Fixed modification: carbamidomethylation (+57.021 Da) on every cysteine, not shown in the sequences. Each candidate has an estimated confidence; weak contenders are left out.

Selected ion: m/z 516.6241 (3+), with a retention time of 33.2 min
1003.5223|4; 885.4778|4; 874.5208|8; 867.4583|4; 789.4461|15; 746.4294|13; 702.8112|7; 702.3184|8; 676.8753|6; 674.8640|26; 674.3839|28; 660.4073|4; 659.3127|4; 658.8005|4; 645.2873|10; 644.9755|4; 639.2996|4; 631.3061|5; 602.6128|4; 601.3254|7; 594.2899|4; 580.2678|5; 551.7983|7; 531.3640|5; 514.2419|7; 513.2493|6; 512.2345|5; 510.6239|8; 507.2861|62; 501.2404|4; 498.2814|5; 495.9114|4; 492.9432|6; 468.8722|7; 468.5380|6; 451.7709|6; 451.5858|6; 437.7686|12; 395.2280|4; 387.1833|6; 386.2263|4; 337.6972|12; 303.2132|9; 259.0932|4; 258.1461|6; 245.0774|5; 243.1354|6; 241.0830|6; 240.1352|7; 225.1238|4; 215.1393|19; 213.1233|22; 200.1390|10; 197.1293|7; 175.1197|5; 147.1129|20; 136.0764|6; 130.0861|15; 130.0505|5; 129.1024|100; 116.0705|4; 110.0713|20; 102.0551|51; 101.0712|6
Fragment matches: 102.0551 E immonium, 674.3839 b6, 674.8640 y11(2+), 337.6972 b6(2+), 200.1390 b2, 303.2132 y2, 510.6239 precursor-H2O(3+), 551.7983 y9(2+), 601.3254 y10(2+), 101.0712 Q immonium, 492.9432 y12(3+), 175.1197 y1, 1003.5223 y8
Best match: AKFVVEKAEQDKR (confidence 0.99)
Modifications: none | Backbone bonds with an ion: 8 of 12 | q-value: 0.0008 | Neutral mass: 1546.850 Da

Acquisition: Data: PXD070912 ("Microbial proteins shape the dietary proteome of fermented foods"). Conditions of this sample: material: tempeh; extract: SDS lysate, S-Trap tryptic peptides. Protease: trypsin. Measured on Orbitrap Exploris 480 (HCD).